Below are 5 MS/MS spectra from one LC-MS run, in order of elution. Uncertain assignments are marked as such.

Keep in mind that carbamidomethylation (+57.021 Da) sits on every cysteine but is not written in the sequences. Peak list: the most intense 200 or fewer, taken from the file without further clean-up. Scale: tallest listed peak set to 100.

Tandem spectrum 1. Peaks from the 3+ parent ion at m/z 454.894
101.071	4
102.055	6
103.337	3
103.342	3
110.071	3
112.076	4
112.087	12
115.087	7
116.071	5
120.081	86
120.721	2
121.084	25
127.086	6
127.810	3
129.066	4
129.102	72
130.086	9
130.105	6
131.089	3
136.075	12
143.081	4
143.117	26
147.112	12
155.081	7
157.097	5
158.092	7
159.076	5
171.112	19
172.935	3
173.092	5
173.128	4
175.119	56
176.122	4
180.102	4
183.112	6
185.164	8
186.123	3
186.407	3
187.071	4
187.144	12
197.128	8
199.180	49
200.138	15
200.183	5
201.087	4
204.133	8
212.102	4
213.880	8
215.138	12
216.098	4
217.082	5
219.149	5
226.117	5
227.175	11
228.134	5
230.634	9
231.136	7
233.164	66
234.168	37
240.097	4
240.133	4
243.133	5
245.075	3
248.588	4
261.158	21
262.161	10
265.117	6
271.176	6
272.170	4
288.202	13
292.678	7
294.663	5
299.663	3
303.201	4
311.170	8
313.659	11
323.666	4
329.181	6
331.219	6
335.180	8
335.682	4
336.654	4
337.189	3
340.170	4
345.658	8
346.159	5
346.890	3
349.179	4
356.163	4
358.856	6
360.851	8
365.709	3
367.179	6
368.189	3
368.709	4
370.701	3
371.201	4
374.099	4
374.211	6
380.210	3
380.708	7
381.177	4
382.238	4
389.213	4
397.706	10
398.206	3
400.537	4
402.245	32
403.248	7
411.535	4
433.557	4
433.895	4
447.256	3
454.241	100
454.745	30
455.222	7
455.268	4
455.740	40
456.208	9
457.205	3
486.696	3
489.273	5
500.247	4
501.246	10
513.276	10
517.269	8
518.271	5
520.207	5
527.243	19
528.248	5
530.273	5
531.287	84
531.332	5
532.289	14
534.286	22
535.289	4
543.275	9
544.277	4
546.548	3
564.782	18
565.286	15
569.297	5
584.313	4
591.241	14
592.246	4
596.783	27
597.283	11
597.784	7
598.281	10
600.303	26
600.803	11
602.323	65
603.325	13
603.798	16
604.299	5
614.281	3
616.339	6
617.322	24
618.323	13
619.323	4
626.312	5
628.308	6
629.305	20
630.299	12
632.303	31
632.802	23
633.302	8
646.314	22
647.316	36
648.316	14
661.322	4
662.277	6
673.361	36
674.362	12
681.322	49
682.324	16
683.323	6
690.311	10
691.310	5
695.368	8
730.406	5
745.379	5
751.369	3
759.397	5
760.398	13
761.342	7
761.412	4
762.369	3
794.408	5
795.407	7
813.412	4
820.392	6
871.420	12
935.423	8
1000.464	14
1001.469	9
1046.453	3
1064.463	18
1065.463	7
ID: no confident match

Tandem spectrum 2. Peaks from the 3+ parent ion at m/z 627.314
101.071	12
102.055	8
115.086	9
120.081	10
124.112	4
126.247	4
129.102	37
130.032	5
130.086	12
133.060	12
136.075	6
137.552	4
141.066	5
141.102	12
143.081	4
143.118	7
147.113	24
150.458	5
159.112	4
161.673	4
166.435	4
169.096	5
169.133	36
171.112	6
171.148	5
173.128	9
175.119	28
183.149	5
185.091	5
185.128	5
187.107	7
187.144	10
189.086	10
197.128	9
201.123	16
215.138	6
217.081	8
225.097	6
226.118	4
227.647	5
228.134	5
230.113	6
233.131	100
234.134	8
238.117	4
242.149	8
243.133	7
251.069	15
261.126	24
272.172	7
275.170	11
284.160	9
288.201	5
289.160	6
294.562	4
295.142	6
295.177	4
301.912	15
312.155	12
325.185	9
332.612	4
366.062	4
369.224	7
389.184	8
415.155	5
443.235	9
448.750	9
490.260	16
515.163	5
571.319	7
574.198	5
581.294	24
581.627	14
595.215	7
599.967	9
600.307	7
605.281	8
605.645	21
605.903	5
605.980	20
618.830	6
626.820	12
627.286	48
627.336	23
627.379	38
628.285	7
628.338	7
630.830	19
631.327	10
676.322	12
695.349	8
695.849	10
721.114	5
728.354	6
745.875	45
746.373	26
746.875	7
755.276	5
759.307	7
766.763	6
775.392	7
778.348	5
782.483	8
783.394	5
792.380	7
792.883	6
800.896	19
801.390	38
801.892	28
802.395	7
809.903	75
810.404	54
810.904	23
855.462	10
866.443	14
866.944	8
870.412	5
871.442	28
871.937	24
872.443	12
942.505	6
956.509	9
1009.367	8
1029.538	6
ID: M[Oxidation]IQTESRLEVADNTGAK at M+1
Conf.: 0.99
Bonds covered: 10 of 16
Explained peaks: a_2 = 233.13, y_15++ = 809.90, y_15++ isotope = 810.40, y_14++ = 745.88, y_15-NH3++ = 801.39, y_1-H2O = 129.10, y_15-NH3++ isotope = 801.89, y_14++ isotope = 746.37, b_2 = 261.13, y_1 = 147.11, y_15++ 2nd isotope = 810.90, p-CH4SO+++ = 605.65, p-CH4SO+++ isotope = 605.98, y_12++ = 630.83, y_15-H2O++ = 800.90, y_2-NH3 = 201.12, y_5 = 490.26, y_16++ = 866.44, y_1-NH3 = 130.09, Q immonium = 101.07, y_7 = 676.32, y_3 = 275.17, y_12++ isotope = 631.33, b_3-CH4SO = 325.19, b_2-CH4SO = 197.13, y_6 = 605.28, y_16++ isotope = 866.94, b_3 = 389.18, a_2 isotope = 234.13, E immonium = 102.06, y_14++ 2nd isotope = 746.88, y_8 = 775.39, y_15-NH3++ 2nd isotope = 802.40, TGA internal = 230.11

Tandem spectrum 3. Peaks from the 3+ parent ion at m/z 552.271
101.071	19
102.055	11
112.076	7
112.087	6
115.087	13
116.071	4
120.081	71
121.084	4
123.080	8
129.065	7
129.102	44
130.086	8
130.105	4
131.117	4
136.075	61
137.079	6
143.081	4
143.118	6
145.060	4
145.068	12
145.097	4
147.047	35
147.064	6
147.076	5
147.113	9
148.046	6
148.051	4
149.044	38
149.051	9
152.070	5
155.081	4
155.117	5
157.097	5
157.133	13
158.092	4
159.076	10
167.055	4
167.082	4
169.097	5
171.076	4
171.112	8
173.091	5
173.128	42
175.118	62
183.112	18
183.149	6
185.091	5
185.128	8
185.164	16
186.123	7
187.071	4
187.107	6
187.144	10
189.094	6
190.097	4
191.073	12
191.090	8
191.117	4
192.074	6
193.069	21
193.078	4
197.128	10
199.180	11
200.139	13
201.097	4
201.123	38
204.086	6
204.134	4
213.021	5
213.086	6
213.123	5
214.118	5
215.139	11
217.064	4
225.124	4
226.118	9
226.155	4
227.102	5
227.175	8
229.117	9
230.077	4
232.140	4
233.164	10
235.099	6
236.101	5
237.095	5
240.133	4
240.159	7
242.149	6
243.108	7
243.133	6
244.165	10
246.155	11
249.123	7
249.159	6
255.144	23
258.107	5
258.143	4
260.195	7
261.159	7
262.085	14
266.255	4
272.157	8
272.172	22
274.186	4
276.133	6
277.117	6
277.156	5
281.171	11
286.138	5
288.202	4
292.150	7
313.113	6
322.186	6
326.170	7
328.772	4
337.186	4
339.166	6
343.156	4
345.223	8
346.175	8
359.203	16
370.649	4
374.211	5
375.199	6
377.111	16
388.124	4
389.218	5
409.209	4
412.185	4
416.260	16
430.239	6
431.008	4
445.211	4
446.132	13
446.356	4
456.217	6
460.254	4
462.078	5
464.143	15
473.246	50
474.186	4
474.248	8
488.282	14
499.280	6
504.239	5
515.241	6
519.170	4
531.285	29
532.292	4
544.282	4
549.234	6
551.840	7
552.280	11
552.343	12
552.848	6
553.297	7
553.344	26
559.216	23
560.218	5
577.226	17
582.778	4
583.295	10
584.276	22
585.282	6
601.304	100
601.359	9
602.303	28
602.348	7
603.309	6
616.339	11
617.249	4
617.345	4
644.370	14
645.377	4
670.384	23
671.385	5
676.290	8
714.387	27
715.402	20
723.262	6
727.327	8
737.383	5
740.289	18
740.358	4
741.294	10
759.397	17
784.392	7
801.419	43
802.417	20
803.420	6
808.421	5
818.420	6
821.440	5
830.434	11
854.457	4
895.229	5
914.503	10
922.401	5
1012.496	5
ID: M[Oxidation]NDSIYLSIQNSPR at M+1
Conf.: 0.99
Bonds covered: 12 of 13
Explained peaks: y_5 = 601.30, y_1 = 175.12, Y immonium = 136.08, y_4 = 473.25, y_7 = 801.42, y_5 isotope = 602.30, y_6 = 714.39, y_2-NH3 = 255.14, b_5-H2O = 559.22, y_5-NH3 = 584.28, y_2 = 272.17, y_7 isotope = 802.42, Q immonium = 101.07, b_6 = 740.29, b_5 = 577.23, b_3 = 377.11, y_3 = 359.20, b_4 = 464.14, b_2 = 262.09, b_4-H2O = 446.13, y_8 = 914.50, b_6 isotope = 741.29, y_5-H2O = 583.30, y_4 isotope = 474.25, b_6-CH4SO = 676.29, y_5-H2O++ = 292.15, y_7-NH3 = 784.39, a_5 = 549.23, R-NH3 immonium = 112.09, Y immonium isotope = 137.08, y_7 2nd isotope = 803.42, b_6-NH3 = 723.26, y_5-NH3 isotope = 585.28, y_4-NH3 = 456.22, y_5 2nd isotope = 603.31, b_3-CH4SO = 313.11, b_8-H2O = 922.40, b_5-H2O isotope = 560.22, y_1-NH3 = 158.09

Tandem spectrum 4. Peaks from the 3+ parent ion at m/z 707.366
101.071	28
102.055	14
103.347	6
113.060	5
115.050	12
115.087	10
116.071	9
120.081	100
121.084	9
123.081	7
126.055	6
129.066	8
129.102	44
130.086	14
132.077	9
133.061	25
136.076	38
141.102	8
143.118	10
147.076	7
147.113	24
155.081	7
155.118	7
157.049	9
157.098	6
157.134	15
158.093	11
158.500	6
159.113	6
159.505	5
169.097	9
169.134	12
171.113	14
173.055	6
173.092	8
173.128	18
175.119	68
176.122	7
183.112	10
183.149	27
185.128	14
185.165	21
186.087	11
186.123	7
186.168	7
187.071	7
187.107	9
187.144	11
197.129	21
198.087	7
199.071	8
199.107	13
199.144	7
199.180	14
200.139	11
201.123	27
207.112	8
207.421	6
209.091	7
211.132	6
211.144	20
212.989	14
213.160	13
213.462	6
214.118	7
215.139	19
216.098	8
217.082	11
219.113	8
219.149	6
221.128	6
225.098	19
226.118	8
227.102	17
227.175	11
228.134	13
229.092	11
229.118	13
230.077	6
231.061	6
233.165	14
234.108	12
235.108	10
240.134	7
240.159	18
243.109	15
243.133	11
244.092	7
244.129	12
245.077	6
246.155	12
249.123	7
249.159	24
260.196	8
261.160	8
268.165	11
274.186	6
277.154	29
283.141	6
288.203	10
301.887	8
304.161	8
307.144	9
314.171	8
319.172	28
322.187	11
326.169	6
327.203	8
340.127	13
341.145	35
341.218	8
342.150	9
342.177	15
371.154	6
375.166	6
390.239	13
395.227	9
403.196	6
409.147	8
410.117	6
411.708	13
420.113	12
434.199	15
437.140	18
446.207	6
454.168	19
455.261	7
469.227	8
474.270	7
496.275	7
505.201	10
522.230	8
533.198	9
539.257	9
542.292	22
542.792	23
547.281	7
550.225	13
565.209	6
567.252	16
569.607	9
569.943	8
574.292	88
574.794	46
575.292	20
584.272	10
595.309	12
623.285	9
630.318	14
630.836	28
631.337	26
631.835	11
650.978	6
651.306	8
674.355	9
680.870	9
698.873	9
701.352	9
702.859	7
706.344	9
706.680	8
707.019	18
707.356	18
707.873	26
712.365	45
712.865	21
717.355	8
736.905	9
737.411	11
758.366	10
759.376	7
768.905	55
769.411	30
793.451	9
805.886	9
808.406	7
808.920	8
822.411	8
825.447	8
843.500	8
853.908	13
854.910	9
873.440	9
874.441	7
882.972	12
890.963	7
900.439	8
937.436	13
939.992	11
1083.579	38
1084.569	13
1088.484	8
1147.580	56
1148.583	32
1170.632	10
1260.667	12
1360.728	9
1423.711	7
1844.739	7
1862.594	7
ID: GGQNNLLYLPLDKM[Dioxidation]IEGGR
Conf.: 0.90
Bonds covered: 10 of 18
Explained peaks: y_10++ = 574.29, y_1 = 175.12, y_10 = 1147.58, y_13++ = 768.91, y_10++ isotope = 574.79, y_12++ = 712.37, Y immonium = 136.08, y_10 isotope = 1148.58, y_13++ isotope = 769.41, y_11++ = 630.84, Q immonium = 101.07, y_11++ isotope = 631.34, y_12++ isotope = 712.87, y_10++ 2nd isotope = 575.29, b_5-NH3 = 454.17, b_3-H2O = 225.10, b_6-NH3 = 567.25, NNL internal = 342.18, b_3 = 243.11, E immonium = 102.06, b_4-NH3 = 340.13, LLY internal = 390.24, y_7++ = 411.71, y_8 = 937.44, b_2 = 115.05, y_11 = 1260.67, y_1-NH3 = 158.09, y_11++ 2nd isotope = 631.84, b_6 = 584.27, p-H2O+++ = 701.35, y_8++ = 469.23, y_14++ = 825.45, y_7 = 822.41, NLL internal = 341.22, y_12 = 1423.71, NNLL internal = 455.26, EGG internal = 244.09, y_1 isotope = 176.12, y_7-NH3++ = 403.20, PLD internal = 326.17

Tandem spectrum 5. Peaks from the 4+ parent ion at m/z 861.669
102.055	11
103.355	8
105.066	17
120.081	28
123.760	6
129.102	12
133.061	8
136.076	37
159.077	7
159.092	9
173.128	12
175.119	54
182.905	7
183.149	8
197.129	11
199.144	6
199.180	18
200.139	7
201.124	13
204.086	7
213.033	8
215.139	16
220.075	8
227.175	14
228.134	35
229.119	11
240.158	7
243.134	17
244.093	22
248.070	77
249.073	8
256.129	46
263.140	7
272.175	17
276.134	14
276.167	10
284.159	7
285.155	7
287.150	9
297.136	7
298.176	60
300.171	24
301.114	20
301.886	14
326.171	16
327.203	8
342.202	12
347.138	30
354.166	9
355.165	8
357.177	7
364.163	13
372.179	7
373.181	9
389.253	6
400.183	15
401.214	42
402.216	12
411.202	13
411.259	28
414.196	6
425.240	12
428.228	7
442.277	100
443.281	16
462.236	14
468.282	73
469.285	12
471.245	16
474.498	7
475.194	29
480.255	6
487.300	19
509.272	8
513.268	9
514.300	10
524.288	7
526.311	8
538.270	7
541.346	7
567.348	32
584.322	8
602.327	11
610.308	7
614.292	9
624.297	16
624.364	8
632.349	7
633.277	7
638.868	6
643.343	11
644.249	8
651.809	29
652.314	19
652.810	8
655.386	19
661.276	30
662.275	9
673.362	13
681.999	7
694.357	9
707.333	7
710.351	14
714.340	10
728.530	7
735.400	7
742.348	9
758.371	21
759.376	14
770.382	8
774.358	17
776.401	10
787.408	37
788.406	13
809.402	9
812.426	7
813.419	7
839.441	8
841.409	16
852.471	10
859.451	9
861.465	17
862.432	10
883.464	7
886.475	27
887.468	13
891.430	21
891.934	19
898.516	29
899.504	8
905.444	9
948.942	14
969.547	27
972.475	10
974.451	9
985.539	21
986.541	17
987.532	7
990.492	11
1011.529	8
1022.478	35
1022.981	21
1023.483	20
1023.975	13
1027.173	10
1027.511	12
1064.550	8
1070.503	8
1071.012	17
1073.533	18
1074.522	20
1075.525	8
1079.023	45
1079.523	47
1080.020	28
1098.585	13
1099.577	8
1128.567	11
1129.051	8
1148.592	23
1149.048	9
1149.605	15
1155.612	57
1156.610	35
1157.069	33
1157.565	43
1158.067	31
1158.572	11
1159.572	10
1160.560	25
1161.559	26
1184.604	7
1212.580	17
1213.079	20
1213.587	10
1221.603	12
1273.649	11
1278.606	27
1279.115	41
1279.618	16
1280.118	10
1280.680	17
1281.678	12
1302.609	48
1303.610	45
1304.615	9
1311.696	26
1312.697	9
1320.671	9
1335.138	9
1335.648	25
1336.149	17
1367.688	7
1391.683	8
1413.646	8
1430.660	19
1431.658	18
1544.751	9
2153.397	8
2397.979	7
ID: SCVQWLIDQGVLFDTHIQPNGEESYHLTR at M+1
Conf.: 0.99
Bonds covered: 20 of 28
Explained peaks: b_2 = 248.07, y_1 = 175.12, y_11 = 1302.61, y_18++ isotope = 1079.52, y_11 isotope = 1303.61, y_18++ = 1079.02, y_20++ isotope = 1157.57, y_22++ isotope = 1279.12, Y immonium = 136.08, y_17++ = 1022.48, y_20++ = 1157.07, y_20++ 2nd isotope = 1158.07, b_3 = 347.14, b_5 = 661.28, b_4 = 475.19, y_11++ = 651.81, y_18++ 2nd isotope = 1080.02, F immonium = 120.08, y_22++ = 1278.61, y_23++ isotope = 1335.65, y_15++ = 891.43, y_17++ isotope = 1022.98, DQG internal = 301.11, y_21-NH3++ isotope = 1213.08, y_17++ 2nd isotope = 1023.48, y_11++ isotope = 652.31, y_15++ isotope = 891.93, y_12 = 1430.66, y_12 isotope = 1431.66, b_6 = 774.36, y_23++ 2nd isotope = 1336.15, y_21-NH3++ = 1212.58, b_18++ = 1071.01, y_22++ 2nd isotope = 1279.62, DQGV internal = 400.18, y_16++ = 948.94, LID internal = 342.20, E immonium = 102.06, y_20++ 3rd isotope = 1158.57, y_19++ = 1128.57, y_21-NH3++ 2nd isotope = 1213.59, y_2 = 276.17, y_6 = 776.40, y_22++ 3rd isotope = 1280.12, y_7 = 905.44, W immonium = 159.09, y_23++ = 1335.14, y_11 2nd isotope = 1304.62, b_5 isotope = 662.28, y_18-NH3++ = 1070.50, y_11++ 2nd isotope = 652.81, b_2 isotope = 249.07, a_2 = 220.08, b_5-NH3 = 644.25, y_4 = 526.31, y_24++ = 1391.68, y_12-NH3 = 1413.65, QWL internal = 428.23, QGV internal = 285.16, IDQ internal = 357.18, y_12-NH3++ = 707.33, a_5 = 633.28, y_17+++ = 682.00, IDQG internal = 414.20, THIQ internal = 480.26, y_3 = 389.25

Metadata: The proteins underwent trypsin digestion. The instrument was Q Exactive HF.